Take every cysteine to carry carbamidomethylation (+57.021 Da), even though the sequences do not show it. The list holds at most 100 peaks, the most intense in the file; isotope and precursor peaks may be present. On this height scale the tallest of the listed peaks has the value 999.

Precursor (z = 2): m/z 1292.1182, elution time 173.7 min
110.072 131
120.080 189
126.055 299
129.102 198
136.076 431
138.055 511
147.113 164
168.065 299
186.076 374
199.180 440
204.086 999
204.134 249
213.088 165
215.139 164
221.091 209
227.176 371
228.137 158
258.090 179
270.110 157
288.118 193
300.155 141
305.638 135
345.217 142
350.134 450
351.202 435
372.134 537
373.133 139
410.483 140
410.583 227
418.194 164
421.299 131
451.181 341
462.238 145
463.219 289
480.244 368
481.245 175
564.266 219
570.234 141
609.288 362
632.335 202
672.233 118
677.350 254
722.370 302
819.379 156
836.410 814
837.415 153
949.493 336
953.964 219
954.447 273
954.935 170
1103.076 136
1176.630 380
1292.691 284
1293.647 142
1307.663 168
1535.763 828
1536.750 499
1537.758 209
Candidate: LLYGETPCNPMMNLLNLEEFGK [almost certain]
Modified residues: only the fixed ones; Explained intensity: 57%; Order taken from the database: Y3-T6, P7-N9, P10-M11, N13-L14
Labelled peaks: {"120.080": "immonium F", "129.102": "y1-H2O", "136.076": "immonium Y", "147.113": "y1", "199.180": "a2", "204.134": "y2", "221.091": "YG internal", "227.176": "b2", "258.090": "PC internal", "270.110": "GET-H2O internal", "288.118": "GET internal", "350.134": "YGE internal", "351.202": "y3", "372.134": "PCN internal", "451.181": "YGET internal", "462.238": "y4-H2O", "463.219": "y4-NH3", "480.244": "y4", "481.245": "y4 isotope", "609.288": "y5", "677.350": "b6", "722.370": "y6", "819.379": "y7-NH3", "836.410": "y7", "837.415": "y7 isotope", "949.493": "y8", "1176.630": "y10", "1307.663": "y11", "1535.763": "y13"}

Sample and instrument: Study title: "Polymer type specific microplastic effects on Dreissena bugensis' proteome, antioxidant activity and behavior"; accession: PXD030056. Species of origin: Dreissena rostriformis bugensis. Sample conditions: material: digestive gland. Proteolysis was carried out with trypsin. Acquired on Q Exactive HF-X.